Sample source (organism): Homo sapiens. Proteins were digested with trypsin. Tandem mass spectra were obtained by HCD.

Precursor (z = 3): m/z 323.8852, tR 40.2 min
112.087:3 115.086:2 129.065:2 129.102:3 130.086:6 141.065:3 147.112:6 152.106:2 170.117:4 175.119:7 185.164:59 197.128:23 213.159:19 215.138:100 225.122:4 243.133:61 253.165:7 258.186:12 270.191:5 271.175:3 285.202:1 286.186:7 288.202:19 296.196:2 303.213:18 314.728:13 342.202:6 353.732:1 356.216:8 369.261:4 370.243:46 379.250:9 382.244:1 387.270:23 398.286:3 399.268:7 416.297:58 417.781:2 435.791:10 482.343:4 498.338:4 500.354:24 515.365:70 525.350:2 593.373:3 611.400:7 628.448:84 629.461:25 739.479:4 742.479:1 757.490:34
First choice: VLELVLRK (confidence 0.99)
Monoisotopic mass: 968.6383 Da
Taxon: Homo sapiens
Ion assignments: 215.138: int LE-CO, 628.448: y5, 515.365: y4, 243.133: int LE, 185.164: a2, 416.297: y3, 370.243: y6-H2O(2+), 757.490: y6, 213.159: b2, 303.213: y2, 314.728: y5(2+), 258.186: y4(2+), 435.791: y7(2+), 379.250: y6(2+), 356.216: int LEL, 399.268: y3-NH3, 286.186: y2-NH3, 147.112: y1, 342.202: b3, 130.086: y1-NH3, 270.191: int LR, 482.343: int LVLR, 225.122: int LE-H2O, 369.261: int VLR, 498.338: y4-NH3, 739.479: y6-H2O, 129.102: y1-H2O, 398.286: y3-H2O, 112.087: Imm-R-NH3, 285.202: y2-H2O